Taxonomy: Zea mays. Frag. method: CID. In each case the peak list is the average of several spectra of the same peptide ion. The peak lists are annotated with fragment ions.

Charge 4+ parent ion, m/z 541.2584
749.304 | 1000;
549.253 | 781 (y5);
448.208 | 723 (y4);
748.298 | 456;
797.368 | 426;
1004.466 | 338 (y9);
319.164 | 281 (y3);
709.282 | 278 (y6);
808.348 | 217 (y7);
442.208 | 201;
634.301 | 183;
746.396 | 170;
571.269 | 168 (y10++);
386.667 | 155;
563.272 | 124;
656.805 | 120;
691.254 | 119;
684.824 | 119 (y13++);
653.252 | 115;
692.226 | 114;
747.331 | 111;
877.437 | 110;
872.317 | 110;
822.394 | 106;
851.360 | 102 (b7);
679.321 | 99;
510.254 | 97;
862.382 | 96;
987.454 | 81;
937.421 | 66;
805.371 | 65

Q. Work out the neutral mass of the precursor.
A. 2161.004 Da, calculated as (m/z − 1.00728) × 4.

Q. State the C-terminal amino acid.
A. R = arginine.

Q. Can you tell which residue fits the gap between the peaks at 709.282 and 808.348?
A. The difference is 99.066, which corresponds to valine (V), residue mass 99.068.

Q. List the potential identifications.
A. LKC[Carbamidomethyl]DYNGVAHPVVC[Carbamidomethyl]TESGR [99%]

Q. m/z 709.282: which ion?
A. That's y6 at m/z 709.282, in other words the last 6 residues (CTESGR), charge 1+.

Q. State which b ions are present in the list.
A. b7.

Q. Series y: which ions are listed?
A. y3, y4, y5, y6, y7, y9, y10 and y13.